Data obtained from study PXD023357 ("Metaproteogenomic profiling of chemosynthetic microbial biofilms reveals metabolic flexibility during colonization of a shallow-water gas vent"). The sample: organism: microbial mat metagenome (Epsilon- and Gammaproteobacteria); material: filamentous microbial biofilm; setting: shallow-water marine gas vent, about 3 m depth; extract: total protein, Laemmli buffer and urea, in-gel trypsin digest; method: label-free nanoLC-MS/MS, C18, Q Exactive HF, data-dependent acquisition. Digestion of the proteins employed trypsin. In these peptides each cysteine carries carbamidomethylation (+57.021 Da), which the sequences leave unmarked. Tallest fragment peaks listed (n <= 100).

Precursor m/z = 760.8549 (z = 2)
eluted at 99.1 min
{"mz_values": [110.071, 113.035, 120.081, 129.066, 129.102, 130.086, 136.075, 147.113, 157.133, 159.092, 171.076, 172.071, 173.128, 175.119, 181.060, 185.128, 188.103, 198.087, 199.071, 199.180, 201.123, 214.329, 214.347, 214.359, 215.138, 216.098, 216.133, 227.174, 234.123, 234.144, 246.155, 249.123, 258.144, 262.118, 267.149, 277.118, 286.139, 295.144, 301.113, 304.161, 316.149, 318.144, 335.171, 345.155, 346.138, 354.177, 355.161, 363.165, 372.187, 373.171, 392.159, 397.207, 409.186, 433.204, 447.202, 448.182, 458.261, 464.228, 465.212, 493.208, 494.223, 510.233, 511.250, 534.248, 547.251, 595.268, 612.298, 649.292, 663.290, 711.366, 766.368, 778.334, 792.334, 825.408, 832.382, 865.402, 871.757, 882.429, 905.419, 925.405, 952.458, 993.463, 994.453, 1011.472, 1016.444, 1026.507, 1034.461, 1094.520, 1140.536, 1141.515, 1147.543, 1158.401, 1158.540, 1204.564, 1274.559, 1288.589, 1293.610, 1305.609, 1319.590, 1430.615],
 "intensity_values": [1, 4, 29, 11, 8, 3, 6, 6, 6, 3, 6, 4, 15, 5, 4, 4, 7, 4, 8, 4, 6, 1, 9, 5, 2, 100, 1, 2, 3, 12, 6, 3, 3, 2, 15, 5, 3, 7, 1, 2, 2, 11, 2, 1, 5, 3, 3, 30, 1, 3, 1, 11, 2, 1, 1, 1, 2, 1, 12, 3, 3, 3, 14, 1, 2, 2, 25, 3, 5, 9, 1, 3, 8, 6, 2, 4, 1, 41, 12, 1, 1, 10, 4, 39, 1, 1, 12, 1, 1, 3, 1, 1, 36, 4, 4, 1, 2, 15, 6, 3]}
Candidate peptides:
  TNFFEGNVTNYSK - 99%
Modifications: none
Chemical formula: C68H97N17O23
Bonds covered: 11 of 12
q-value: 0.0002
Measured neutral mass: 1519.695 Da
Order not shown by the fragments: T1-N2
Labelled peaks:
120.081 → imm F
129.102 → y(1)-H2O
130.086 → y(1)-NH3
136.075 → imm Y
147.113 → y(1)
172.071 → int(GN)
173.128 → int(VT-CO)
188.103 → a(2)
198.087 → b(2)-H2O
199.071 → b(2)-NH3
201.123 → int(VT)
216.098 → b(2)
216.133 → y(2)-H2O
234.123 → int(NF-CO)
234.144 → y(2)
249.123 → int(FE-CO)
262.118 → int(NF)
267.149 → int(FF-CO)
277.118 → int(FE)
295.144 → int(FF)
301.113 → int(EGN)
335.171 → a(3)
345.155 → b(3)-H2O
346.138 → b(3)-NH3
363.165 → b(3)
372.187 → int(GNVT)
397.207 → y(3)
409.186 → int(NFF)
433.204 → y(8)-NH3++
448.182 → int(FEGN)
493.208 → b(4)-NH3
494.223 → y(4)-NH3
510.233 → b(4)
511.250 → y(4)
595.268 → y(5)-NH3
612.298 → y(5)
711.366 → y(6)
792.334 → b(7)-H2O
825.408 → y(7)
865.402 → y(8)-NH3
882.429 → y(8)
993.463 → y(9)-H2O
994.453 → y(9)-NH3
1011.472 → y(9)
1140.536 → y(10)-H2O
1141.515 → y(10)-NH3
1158.540 → y(10)
1288.589 → y(11)-NH3
1305.609 → y(11)